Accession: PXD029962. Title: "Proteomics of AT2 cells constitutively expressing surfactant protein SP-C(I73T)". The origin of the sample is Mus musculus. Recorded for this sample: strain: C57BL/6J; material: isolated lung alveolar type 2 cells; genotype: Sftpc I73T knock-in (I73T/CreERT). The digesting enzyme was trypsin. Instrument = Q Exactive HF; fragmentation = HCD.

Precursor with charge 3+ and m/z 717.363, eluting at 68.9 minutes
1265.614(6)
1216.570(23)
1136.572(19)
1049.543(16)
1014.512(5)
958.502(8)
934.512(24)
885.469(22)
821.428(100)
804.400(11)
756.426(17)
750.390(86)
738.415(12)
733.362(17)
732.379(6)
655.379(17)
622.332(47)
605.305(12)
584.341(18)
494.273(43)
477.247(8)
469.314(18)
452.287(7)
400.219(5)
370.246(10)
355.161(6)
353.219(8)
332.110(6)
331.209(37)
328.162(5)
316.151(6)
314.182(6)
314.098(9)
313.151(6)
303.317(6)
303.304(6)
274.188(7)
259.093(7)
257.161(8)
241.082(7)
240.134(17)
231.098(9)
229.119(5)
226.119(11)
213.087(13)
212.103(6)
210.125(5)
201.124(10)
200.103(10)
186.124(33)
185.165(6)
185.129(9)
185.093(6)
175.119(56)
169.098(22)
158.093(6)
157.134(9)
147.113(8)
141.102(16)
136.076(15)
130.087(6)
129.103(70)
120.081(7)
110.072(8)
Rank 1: LAK(cam)VDATEESDLAQQYGVR
Confidence: 55%
Other contenders: (cam)-LAKVDATEESDLAQQYGVR (20%); anything else (25%)
Fragment ions (best match):
1265.614(6) (y11)
1216.570(23) (b11)
1136.572(19) (y10)
1049.543(16) (y9)
1014.512(5) (b9)
958.502(8) (?)
934.512(24) (y8)
885.469(22) (b8)
821.428(100) (y7)
804.400(11) (y7-NH3)
756.426(17) (b7)
750.390(86) (y6)
738.415(12) (b7-H2O)
733.362(17) (y6-NH3)
732.379(6) (?)
655.379(17) (b6)
622.332(47) (y5)
605.305(12) (y5-NH3)
584.341(18) (b5)
494.273(43) (y4)
477.247(8) (y4-NH3)
469.314(18) (b4)
452.287(7) (b4-NH3)
400.219(5) (internal K(cam)VD)
370.246(10) (b3)
355.161(6) (?)
353.219(8) (b3-NH3)
332.110(6) (internal ESD)
331.209(37) (y3)
328.162(5) (internal AQQ)
316.151(6) (internal SDL)
314.182(6) (y3-NH3)
314.098(9) (internal ESD-H2O)
313.151(6) (?)
303.317(6) (?)
303.304(6) (?)
274.188(7) (y2)
259.093(7) (internal EE)
257.161(8) (y2-NH3)
241.082(7) (internal EE-H2O)
240.134(17) (?)
231.098(9) (internal TE)
229.119(5) (internal DL)
226.119(11) (?)
213.087(13) (internal TE-H2O)
212.103(6) (?)
210.125(5) (?)
201.124(10) (internal DL-CO)
200.103(10) (internal AQ)
186.124(33) (?)
185.165(6) (?)
185.129(9) (b2)
185.093(6) (?)
175.119(56) (y1)
169.098(22) (?)
158.093(6) (y1-NH3)
157.134(9) (a2)
147.113(8) (?)
141.102(16) (?)
136.076(15) (imm. Y)
130.087(6) (?)
129.103(70) (?)
120.081(7) (?)
110.072(8) (?)